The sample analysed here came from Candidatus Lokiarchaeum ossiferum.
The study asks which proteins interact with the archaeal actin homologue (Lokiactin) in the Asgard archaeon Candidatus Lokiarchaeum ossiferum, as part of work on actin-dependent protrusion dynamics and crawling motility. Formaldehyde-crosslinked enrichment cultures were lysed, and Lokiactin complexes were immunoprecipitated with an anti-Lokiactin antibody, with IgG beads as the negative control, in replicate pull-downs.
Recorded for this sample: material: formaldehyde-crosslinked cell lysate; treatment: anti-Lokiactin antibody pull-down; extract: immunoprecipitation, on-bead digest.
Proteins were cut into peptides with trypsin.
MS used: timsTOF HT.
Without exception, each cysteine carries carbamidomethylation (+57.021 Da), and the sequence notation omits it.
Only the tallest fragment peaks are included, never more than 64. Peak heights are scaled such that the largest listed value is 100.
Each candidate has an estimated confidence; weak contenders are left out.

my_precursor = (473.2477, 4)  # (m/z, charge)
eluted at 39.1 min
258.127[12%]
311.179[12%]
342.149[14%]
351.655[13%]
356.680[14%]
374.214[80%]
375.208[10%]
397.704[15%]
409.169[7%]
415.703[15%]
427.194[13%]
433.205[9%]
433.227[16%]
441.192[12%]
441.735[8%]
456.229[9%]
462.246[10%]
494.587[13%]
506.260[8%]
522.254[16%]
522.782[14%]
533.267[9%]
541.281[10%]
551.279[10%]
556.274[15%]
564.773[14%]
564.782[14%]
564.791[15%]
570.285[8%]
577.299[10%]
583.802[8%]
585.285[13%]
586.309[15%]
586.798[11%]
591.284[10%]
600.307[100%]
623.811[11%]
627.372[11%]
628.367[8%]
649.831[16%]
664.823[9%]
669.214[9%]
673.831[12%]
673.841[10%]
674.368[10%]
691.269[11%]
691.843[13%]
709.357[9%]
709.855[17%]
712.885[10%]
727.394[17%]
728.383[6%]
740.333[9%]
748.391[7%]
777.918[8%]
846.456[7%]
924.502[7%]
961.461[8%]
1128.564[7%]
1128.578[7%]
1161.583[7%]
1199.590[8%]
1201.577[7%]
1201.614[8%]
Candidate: TFSHTRPMIGAFAVGAAR (prob. 0.90)
Chemical formula: C84H132N26O22S | Monoisotopic mass: 1888.9730 Da | Mass error: -6.0 ppm | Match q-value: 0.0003 | Organism: Candidatus Lokiarchaeum | Measured neutral mass: 1888.962 Da | Stretches of unproven order: T1-S3, H4-G10, G15-R18
Identified fragments: 374.214 y4+, 777.918 y15++, 1128.564 b10+, 564.782 b10++, 1199.590 b11+, 600.307 b11++, 673.841 b12++, 709.357 b13++, 506.260 b14+++, 674.368 y7-NH3+, 356.680 b6-H2O++, 556.274 b10-NH3++, 664.823 b12-H2O++